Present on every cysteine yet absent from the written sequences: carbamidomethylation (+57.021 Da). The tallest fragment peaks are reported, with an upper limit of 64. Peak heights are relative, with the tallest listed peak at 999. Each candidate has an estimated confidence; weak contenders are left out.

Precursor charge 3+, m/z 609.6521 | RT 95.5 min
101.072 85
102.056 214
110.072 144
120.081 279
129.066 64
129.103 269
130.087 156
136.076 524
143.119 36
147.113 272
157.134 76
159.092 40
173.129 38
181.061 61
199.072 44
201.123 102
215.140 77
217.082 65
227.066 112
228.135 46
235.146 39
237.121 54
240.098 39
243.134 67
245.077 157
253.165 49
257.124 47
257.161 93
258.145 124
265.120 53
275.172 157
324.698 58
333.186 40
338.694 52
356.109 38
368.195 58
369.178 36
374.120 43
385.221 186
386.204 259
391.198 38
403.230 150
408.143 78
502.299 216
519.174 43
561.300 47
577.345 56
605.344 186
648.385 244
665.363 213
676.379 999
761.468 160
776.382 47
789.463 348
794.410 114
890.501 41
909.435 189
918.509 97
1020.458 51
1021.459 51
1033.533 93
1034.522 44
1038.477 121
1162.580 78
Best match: LRTYAAIEDEYVQQK (confidence 99%)
PTMs: none | Intensity explained: 83% | Backbone bonds with an ion: 10 of 14 | Protein match: Apolipoprotein L3 (APOL3, O95236) | Protein positions: 130-144 | Species: Homo sapiens | Measured neutral mass: 1825.934 Da
Peak identities:
* 101.072 = imm(Q)
* 102.056 = imm(E)
* 129.103 = y_1-H2O
* 130.087 = y_1-NH3
* 136.076 = imm(Y)
* 147.113 = y_1
* 215.140 = IE-CO internal
* 217.082 = ED-CO internal
* 227.066 = ED-H2O internal
* 228.135 = VQ internal
* 243.134 = IE internal
* 245.077 = ED internal
* 253.165 = b_2-NH3
* 257.124 = QQ internal
* 257.161 = y_2-H2O
* 258.145 = y_2-NH3
* 265.120 = TY internal
* 275.172 = y_2
* 333.186 = y_5++
* 338.694 = b_6++
* 356.109 = EDE-H2O internal
* 374.120 = EDE internal
* 385.221 = y_3-H2O
* 386.204 = y_3-NH3
* 391.198 = YVQ internal
* 403.230 = y_3
* 408.143 = DEY internal
* 502.299 = y_4
* 577.345 = a_5
* 605.344 = b_5
* 648.385 = a_6
* 665.363 = y_5
* 676.379 = b_6
* 761.468 = a_7
* 789.463 = b_7
* 794.410 = y_6
* 909.435 = y_7
* 918.509 = b_8
* 1020.458 = y_8-H2O
* 1021.459 = y_8-NH3
* 1033.533 = b_9
* 1038.477 = y_8
* 1162.580 = b_10

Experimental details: Source organism: Homo sapiens. Protein digestion was performed with trypsin. Method used for fragmentation: HCD.